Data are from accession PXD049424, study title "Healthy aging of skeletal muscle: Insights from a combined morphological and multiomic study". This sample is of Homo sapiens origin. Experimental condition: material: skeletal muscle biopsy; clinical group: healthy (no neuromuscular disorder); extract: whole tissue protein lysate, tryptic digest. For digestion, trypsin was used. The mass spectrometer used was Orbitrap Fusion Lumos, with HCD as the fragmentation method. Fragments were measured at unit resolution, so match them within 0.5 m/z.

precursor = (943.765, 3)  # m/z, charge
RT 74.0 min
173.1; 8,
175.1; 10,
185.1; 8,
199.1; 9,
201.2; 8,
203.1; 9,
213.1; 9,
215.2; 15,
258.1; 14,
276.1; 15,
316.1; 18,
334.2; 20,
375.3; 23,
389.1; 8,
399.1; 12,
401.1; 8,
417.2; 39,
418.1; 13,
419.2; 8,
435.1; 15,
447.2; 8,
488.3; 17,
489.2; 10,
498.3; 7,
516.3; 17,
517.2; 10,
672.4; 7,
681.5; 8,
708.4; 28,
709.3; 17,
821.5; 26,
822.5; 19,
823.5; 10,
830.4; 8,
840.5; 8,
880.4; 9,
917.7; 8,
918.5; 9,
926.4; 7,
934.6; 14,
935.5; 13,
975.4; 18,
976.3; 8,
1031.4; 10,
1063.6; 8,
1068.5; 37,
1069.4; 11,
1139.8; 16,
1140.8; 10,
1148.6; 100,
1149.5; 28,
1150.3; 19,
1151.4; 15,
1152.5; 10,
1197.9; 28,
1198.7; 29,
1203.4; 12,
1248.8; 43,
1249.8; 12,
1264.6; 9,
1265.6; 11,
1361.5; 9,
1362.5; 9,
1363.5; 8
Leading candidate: DSMTVC(+57.02)WN(+0.98)RPDSDGGSEIIGYIVEK
How sure: possible, 55%
Neutral mass: 2828.273 Da
Peak assignments:
173.1; 8 [?],
175.1; 10 [a2],
185.1; 8 [b2-18],
199.1; 9 [?],
201.2; 8 [?],
203.1; 9 [b2],
213.1; 9 [?],
215.2; 15 [?],
258.1; 14 [y2-18],
276.1; 15 [y2],
316.1; 18 [b3-18],
334.2; 20 [b3],
375.3; 23 [y3],
389.1; 8 [?],
399.1; 12 [?],
401.1; 8 [?],
417.2; 39 [b4-18],
418.1; 13 [b4-18+i],
419.2; 8 [?],
435.1; 15 [b4],
447.2; 8 [?],
488.3; 17 [y4],
489.2; 10 [?],
498.3; 7 [b8(2+)],
516.3; 17 [?],
517.2; 10 [?],
672.4; 7 [?],
681.5; 8 [y13-18(2+)],
708.4; 28 [y6],
709.3; 17 [y6+i],
821.5; 26 [y7],
822.5; 19 [?],
823.5; 10 [?],
830.4; 8 [?],
840.5; 8 [b15(2+)],
880.4; 9 [b7],
917.7; 8 [?],
918.5; 9 [?],
926.4; 7 [?],
934.6; 14 [y8],
935.5; 13 [?],
975.4; 18 [y18(2+)],
976.3; 8 [?],
1031.4; 10 [?],
1063.6; 8 [y9],
1068.5; 37 [y19(2+)],
1069.4; 11 [?],
1139.8; 16 [?],
1140.8; 10 [?],
1148.6; 100 [y20(2+)],
1149.5; 28 [?],
1150.3; 19 [?],
1151.4; 15 [?],
1152.5; 10 [?],
1197.9; 28 [?],
1198.7; 29 [?],
1203.4; 12 [?],
1248.8; 43 [y22(2+)],
1249.8; 12 [?],
1264.6; 9 [y12],
1265.6; 11 [?],
1361.5; 9 [?],
1362.5; 9 [?],
1363.5; 8 [?]